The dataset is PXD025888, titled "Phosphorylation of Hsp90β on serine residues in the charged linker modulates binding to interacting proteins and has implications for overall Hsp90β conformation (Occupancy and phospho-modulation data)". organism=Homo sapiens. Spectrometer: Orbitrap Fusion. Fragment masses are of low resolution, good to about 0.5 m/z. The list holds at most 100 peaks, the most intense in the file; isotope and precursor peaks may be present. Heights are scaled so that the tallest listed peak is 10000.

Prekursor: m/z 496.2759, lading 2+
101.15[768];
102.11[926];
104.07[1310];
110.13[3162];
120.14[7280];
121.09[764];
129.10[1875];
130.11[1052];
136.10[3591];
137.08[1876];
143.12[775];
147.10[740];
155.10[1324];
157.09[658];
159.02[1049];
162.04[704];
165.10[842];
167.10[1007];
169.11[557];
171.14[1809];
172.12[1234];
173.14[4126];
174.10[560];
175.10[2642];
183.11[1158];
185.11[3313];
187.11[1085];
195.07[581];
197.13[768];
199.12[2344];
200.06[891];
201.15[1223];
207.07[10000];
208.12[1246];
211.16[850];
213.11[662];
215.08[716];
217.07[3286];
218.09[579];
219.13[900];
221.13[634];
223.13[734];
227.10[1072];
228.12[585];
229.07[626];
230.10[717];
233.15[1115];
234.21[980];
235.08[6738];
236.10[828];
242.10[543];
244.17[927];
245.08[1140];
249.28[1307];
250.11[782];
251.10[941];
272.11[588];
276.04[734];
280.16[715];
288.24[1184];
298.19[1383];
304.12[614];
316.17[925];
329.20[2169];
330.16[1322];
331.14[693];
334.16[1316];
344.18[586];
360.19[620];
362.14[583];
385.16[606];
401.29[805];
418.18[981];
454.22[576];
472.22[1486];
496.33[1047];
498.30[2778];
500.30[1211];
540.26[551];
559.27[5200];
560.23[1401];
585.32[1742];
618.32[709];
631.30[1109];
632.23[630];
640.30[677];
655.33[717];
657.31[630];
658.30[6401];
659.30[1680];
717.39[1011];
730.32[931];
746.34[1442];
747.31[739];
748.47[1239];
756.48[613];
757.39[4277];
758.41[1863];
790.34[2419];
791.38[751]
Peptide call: SFVVSSSLR[Label:13C(6)15N(4)]
Conf.: confident, 99%
Modified residues: a heavy SILAC label on R9; Formula: C37[13C]6H72N8[15N]4O14; Precursor mass error: -0.1 ppm; Intensity explained: 40%; Bonds covered: 7 of 8; Stretches of unproven order: S1-F2
Peak assignments: imm(F) at 120.14, y1-18 at 167.10, y1 at 185.11, a2 at 207.07, b2-18 at 217.07, b2 at 235.08, y2 at 298.19, b3-18 at 316.17, b3 at 334.16, y3 at 385.16, y4-18 at 454.22, y4 at 472.22, y5 at 559.27, y5 isotope at 560.23, y6-18 at 640.30, y6 at 658.30, y6 isotope at 659.30, y7 at 757.39, y7 isotope at 758.41